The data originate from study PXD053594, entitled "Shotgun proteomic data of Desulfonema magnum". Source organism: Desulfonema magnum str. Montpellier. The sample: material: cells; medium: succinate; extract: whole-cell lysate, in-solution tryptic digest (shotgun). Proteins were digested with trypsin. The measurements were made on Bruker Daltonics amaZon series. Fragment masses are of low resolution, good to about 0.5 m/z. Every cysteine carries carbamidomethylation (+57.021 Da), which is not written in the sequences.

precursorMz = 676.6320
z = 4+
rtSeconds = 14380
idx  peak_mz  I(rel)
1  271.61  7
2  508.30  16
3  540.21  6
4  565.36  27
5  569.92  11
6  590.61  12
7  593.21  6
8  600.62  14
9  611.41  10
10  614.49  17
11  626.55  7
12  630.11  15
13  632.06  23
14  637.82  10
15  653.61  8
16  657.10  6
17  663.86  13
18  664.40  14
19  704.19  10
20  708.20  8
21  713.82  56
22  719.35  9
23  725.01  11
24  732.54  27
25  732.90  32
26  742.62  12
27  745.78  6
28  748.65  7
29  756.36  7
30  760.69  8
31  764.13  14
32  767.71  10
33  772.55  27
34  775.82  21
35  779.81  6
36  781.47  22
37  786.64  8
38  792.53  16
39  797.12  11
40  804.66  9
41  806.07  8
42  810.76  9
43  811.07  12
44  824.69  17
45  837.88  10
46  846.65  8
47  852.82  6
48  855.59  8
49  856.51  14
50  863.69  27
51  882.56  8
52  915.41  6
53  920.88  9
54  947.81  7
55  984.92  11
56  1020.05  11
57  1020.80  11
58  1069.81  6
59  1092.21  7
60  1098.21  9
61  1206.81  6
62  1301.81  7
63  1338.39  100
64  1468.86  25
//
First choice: VFIVELLLDANKENQIAGAVGFSVR via the M+1 peak
Est. probability: 0.75
Other candidates: VFIVELLLDANKEN(deam)QIAGAVGFSVR [0.10]; other [0.15]
Marked peaks for the leading candidate:
| m/z | ion |
|---|---|
| 565.36 | y5 |
| 508.30 | y4 |
| 792.53 | y8 |
| 664.40 | y6 |
| 984.92 | b18(2+) |
| 1020.05 | b19(2+) |
| 920.88 | b16(2+) |
| 1098.21 | b21(2+) |
| 786.64 | y15-H2O(2+) or a7 |
| 1069.81 | b20(2+) |